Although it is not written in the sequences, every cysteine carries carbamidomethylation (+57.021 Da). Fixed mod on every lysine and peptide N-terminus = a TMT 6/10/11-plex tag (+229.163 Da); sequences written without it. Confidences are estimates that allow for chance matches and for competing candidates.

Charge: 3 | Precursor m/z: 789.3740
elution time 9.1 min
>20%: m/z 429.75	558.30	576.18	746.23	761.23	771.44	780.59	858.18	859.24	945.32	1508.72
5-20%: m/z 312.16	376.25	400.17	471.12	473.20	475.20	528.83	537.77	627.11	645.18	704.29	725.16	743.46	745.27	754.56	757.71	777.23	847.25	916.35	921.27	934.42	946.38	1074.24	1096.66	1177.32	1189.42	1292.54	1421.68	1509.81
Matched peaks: 858.18 is y7+; 746.23 is b6+; 576.18 is y4+; 945.32 is y8+; 859.24 is y7+ M+1; 429.75 is y7++; 558.30 is b4+; 1508.72 is b13+; 761.23 is y6+; 847.25 is b7+; 471.12 is b3+; 934.42 is b8+; 400.17 is b2+; 473.20 is y8++; 475.20 is y3+; 1421.68 is b12+; 645.18 is b5+; 537.77 is y9++; 754.56 is b13++; 1096.66 is b19++; 1177.32 is b10+; 1292.54 is b11+; 1074.24 is y9+; 1189.42 is y10+; 916.35 is b8-H2O+; 312.16 is y2+; 704.29 is y5+; 1509.81 is b13+ M+1
Candidate: AVASSTTSNEDESPGQTYHR (99%)
Modified residues: only the fixed ones
Elemental formula: C94[13C]4H153N28[15N]O39
Theoretical neutral mass: 2365.0985 Da
Precursor mass error: +0.7 ppm
Matched intensity: 69%
Protein match: Transcriptional activator GLI3 (GLI3, P10071)
Protein positions: 33-52
Taxon: Homo sapiens

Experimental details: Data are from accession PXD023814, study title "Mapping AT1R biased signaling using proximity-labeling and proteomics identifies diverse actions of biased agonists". The sample was sourced from Homo sapiens. Conditions of this sample: material: cells (streptavidin-enriched proximity-labeled proteins); genotype: doxycycline-inducible AT1R-APEX overexpression; extract: biotin-streptavidin enrichment; method: TMT multiplexed labeling, Orbitrap. The digesting enzyme was trypsin. Fragmentation technique: CID. Fragment masses are of low resolution, good to about 0.5 m/z.